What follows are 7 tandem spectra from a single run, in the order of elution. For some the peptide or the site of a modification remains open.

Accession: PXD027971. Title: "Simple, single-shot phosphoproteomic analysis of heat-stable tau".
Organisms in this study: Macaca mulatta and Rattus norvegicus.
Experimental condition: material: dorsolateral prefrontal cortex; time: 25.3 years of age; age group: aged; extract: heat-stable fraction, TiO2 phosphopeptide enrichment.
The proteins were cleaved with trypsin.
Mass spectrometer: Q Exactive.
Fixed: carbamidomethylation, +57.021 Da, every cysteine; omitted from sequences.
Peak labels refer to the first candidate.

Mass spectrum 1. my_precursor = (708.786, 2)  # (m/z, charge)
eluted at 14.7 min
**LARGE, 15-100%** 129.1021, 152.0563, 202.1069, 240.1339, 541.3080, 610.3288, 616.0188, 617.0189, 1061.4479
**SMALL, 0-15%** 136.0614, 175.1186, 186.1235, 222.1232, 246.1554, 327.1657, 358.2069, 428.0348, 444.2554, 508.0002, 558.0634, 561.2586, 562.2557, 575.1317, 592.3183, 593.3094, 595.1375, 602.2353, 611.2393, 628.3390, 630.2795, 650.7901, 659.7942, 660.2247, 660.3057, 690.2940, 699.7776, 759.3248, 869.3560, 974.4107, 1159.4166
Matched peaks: 175.1186 y1 +R | 246.1554 y2 +A | 561.2586 y5 +GEE | 1159.4166 y10 | 630.2795 y6-98 | 759.3248 y7-98 | 974.4107 y9-98 | 1061.4479 y10-98 | 240.1339 b2-18 | 327.1657 b3-18 | 659.7942 precursor-98^2+ | 699.7776 precursor-18^2+
Call: EKSSQES[+79.9663]GEEAR (90%); else EKSS[+79.9663]QESGEEAR (5%)
Same sequence; the site is what is uncertain.
Modified residues: phosphorylation on S7 | Elemental formula: C51H86N17O28P | Monoisotopic mass: 1415.5566 Da | Share of listed intensity explained: 17% | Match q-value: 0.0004 | Order not shown by the fragments: E1-K2, S3-S7, G8-E10

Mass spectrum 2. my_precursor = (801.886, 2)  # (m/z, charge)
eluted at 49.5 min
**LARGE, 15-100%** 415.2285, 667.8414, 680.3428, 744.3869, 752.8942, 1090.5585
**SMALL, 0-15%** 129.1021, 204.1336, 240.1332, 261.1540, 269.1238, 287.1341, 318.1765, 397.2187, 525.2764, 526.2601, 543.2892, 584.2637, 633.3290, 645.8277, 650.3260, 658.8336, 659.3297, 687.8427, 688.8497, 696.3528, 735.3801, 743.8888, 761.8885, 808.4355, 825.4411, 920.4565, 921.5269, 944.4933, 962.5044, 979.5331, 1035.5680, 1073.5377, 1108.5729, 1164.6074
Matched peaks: 204.1336 y2 +GK | 261.1540 y3 +G | 318.1765 y4 +G | 415.2285 y5 +P | 543.2892 y6 +Q | 680.3428 y7 +H | 808.4355 y8 +K | 921.5269 y9 +L | 1035.5680 y10 +N | 1164.6074 y11 +E | 633.3290 y12^2+ +T | 129.1021 y1-18 | 526.2601 y6-17 | 667.8414 y13-98^2+ | 696.3528 y14-98^2+ | 240.1332 b3-98 | 584.2637 b6-98 | 825.4411 b8-98 | 962.5044 b9-98 | 1090.5585 b10-98 | 752.8942 precursor-98^2+ | 269.1238 internal PGGG
Call: IGS[+79.9663]TENLKHQPGGGK (95%)
Modified residues: phosphorylation on S3 | Elemental formula: C64H108N21O25P | Monoisotopic mass: 1601.7563 Da | Share of listed intensity explained: 74% | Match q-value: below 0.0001 | Order not shown by the fragments: I1-S3, G14-K15

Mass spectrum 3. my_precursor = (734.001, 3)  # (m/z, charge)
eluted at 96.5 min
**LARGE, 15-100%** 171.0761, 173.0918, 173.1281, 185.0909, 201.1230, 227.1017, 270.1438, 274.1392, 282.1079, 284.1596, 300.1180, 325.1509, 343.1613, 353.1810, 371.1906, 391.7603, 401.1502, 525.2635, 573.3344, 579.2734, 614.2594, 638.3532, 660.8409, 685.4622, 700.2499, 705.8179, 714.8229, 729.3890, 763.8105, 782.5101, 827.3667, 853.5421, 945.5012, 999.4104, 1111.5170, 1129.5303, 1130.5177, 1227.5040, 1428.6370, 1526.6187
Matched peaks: 573.3344 y6 | 827.3667 y8 +SS[+79.9663] | 999.4104 y10 +GD | 1227.5040 y12 +PM | 614.2594 y12^2+ | 1526.6187 y15 +PSD | 763.8105 y15^2+ | 173.0918 b2 +TA | 274.1392 b3 +T | 729.3890 y8-98 | 1129.5303 y12-98 | 1428.6370 y15-98 | 714.8229 y15-98^2+ | 343.1613 b4-18 | 173.1281 internal SL-28 | 185.0909 internal PS | 201.1230 internal SL | 282.1079 internal PSD-18 | 300.1180 internal PSD | 401.1502 internal DPMG
Call: TATSLSLPSDPMGDSS[+79.9663]PGSGKK (75%); else TATSLSLPSDPMGDS[+79.9663]SPGSGKK (10%)
Same sequence; the site is what is uncertain.

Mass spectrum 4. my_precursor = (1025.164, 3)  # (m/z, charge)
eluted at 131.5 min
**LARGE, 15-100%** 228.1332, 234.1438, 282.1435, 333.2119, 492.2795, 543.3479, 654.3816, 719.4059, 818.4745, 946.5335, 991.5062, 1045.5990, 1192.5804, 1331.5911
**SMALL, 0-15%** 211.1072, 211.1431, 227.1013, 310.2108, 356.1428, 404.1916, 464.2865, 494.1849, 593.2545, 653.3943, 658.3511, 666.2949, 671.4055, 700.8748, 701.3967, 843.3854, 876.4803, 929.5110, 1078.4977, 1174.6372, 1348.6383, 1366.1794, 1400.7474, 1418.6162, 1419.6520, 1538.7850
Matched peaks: 234.1438 y2 +SK | 333.2119 y3 +V | 543.3479 y5 +PI | 671.4055 y6 +Q | 818.4745 y7 +F | 946.5335 y8 +Q | 1045.5990 y9 +V | 1174.6372 y10 +E | 1400.7474 y12 +PE | 700.8748 y12^2+ | 228.1332 b2 +VQ | 719.4059 b7 | 653.3943 y6-18 | 654.3816 y6-17 | 929.5110 y8-17 | 211.1072 b2-17 | 701.3967 b7-18 | 211.1431 internal PL | 227.1013 internal PE | 282.1435 internal PPS | 310.2108 internal PIV | 356.1428 internal PEE | 404.1916 internal QFQ | 492.2795 internal PPSPL
Call: VQPPSPLPSSIDSNSS[+79.9663]PEEVQFQPIVSK (45%); else VQPPSPLPSSIDSNS[+79.9663]SPEEVQFQPIVSK (15%); else VQPPSPLPSSIDS[+79.9663]NSSPEEVQFQPIVSK (10%); else VQPPSPLPSS[+79.9663]IDSNSSPEEVQFQPIVSK (10%); else other (20%)
Same sequence; the site is what is uncertain.

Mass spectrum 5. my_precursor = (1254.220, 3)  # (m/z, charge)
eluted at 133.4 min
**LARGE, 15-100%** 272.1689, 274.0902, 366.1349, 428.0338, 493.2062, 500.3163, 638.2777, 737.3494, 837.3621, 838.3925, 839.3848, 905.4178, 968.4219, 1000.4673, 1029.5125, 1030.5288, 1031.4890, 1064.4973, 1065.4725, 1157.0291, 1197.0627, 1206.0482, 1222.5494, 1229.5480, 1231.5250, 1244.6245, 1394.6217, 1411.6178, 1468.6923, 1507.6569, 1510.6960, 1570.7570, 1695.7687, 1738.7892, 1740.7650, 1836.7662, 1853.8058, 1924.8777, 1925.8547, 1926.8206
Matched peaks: 638.2777 y6 | 737.3494 y7 +V | 838.3925 y8 +T | 1064.4973 y10 +PE | 1836.7662 y16 | 839.3848 b8 | 968.4219 b9 +E | 1411.6178 b13 | 1510.6960 b14 +V | 1695.7687 b16 +GQ | 1924.8777 b19 +SAA | 1738.7892 y16-98 | 905.4178 y17-98^2+ | 493.2062 internal PTFM[+15.9949]
Call: GISEDSHLESLQDVGQSAAPTFM[+15.9949]IS[+79.9663]PETVTGM[+15.9949]GEK (90%)
Modified residues: oxidation on M23, phosphorylation on S25 and oxidation on M32 | Elemental formula: C154H247N40O63PS2 | Monoisotopic mass: 3759.6533 Da | Share of listed intensity explained: 46% | Order not shown by the fragments: G1-L8, S10-D13, G15-Q16, S17-A19, P20-S25, P26-E27, T30-K35

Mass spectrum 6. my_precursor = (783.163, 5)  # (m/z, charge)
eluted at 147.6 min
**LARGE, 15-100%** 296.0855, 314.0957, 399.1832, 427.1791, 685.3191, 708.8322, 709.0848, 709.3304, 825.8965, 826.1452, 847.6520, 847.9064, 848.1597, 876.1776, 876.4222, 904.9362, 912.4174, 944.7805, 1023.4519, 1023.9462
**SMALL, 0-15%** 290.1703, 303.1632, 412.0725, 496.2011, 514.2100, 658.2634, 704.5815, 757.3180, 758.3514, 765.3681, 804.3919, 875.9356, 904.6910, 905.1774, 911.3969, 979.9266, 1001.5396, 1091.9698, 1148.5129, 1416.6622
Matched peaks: 290.1703 y4^2+ | 685.3191 y12^2+ | 911.3969 y16^2+ | 979.9266 y17^2+ +H | 1023.4519 y18^2+ +S | 1091.9698 y19^2+ +H | 1148.5129 y20^2+ +L | 912.4174 y25^3+ | 944.7805 y26^3+ +P | 412.0725 b3 +S[+79.9663]ED | 1416.6622 b14 | 708.8322 b14^2+ | 314.0957 b3-98 | 427.1791 b4-98 | 514.2100 b5-98 | 658.2634 b7-98 | 757.3180 b8-98 | 709.3304 b14^2+ isotope | 1023.9462 y18^2+ isotope
Call: S[+79.9663]EDLSSGVPKPPAASILHSHSYSDEFGPSGTDFTRR (90%)
Modified residues: phosphorylation on S1 | Elemental formula: C166H252N47O61P | Monoisotopic mass: 3910.7799 Da | Share of listed intensity explained: 54% | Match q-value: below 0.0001 | From protein: Ras GTPase-activating protein SynGAP (SYNGAP1, I2CYX4) | Location: 985-1020 | Order not shown by the fragments: S1-D3, L4-K10, P12-A14, S15-I16, S21-D24, E25-D32, F33-R36

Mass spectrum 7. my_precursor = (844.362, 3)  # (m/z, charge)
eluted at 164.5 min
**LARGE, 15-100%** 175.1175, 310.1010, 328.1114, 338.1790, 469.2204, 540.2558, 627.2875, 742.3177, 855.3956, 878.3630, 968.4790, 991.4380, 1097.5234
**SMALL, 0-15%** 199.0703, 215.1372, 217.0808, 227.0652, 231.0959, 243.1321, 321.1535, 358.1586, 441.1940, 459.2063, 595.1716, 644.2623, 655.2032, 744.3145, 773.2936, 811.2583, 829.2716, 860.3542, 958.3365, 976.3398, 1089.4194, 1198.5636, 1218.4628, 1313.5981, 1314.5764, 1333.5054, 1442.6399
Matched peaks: 175.1175 y1 +R | 338.1790 y2 +Y | 469.2204 y3 +M | 540.2558 y4 +A | 627.2875 y5 +S | 742.3177 y6 +D | 855.3956 y7 +L | 968.4790 y8 +I | 1097.5234 y9 +E | 1198.5636 y10 +T | 1313.5981 y11 +D | 1442.6399 y12 +E | 595.1716 b5 | 829.2716 b7 +FS | 976.3398 b8 +F | 1089.4194 b9 +I | 1218.4628 b10 +E | 321.1535 y2-17 | 644.2623 b6-98 | 811.2583 b7-18 | 878.3630 b8-98 | 958.3365 b8-18 | 991.4380 b9-98 | 199.0703 internal DT-18 | 215.1372 internal IE-28 | 217.0808 internal DT | 231.0959 internal TE | 243.1321 internal IE | 358.1586 internal IED | 459.2063 internal IEDT
Call: S[+79.9663]PSQDFSFIEDTEILDSAMYR (80%); else SPS[+79.9663]QDFSFIEDTEILDSAMYR (20%)
Same sequence; the site is what is uncertain.